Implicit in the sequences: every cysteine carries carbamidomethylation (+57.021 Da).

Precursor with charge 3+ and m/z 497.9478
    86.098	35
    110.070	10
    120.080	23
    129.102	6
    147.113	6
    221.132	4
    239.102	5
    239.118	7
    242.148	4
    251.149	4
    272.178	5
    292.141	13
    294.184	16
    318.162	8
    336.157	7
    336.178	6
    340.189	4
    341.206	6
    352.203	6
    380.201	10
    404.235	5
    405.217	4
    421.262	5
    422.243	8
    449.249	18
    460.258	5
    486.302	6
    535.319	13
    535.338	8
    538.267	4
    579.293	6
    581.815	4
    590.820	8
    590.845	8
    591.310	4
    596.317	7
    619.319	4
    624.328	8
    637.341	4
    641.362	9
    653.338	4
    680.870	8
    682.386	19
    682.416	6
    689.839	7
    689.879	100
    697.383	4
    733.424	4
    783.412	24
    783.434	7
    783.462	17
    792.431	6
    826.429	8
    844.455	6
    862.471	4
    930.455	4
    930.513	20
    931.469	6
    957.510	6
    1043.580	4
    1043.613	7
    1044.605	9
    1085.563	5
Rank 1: IPTHLFTFIQFK (confidence 99%)
Formula: C75H110N16O16 | Precursor error: -4.7 ppm | Share of listed intensity explained: 58% | Bond coverage: 11 of 11 | Source protein: RNA-binding protein RO60 (RO60, P10155) | Protein positions: 121-132 | Order not fixed by the main ion series: none
Assigned peaks: L/I immonium at 86.10, H immonium at 110.07, F immonium at 120.08, y1-H2O at 129.10, y1 at 147.11, IQ internal at 242.15, HL internal at 251.15, y2 at 294.18, y3-NH3 at 405.22, y3 at 422.24, b4 at 449.25, y4 at 535.32, y9-H2O++ at 581.82, y9++ at 590.82, b10-NH3++ at 591.31, PTHLF internal at 596.32, y10++ at 641.36, y11-H2O++ at 680.87, y5 at 682.39, y11++ at 689.88, y6 at 783.43, b7-H2O at 792.43, y7 at 930.51, b8 at 957.51, y8 at 1043.58

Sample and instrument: The biological material was derived from Homo sapiens. Protease for the digest: trypsin. Data acquired on TripleTOF 5600.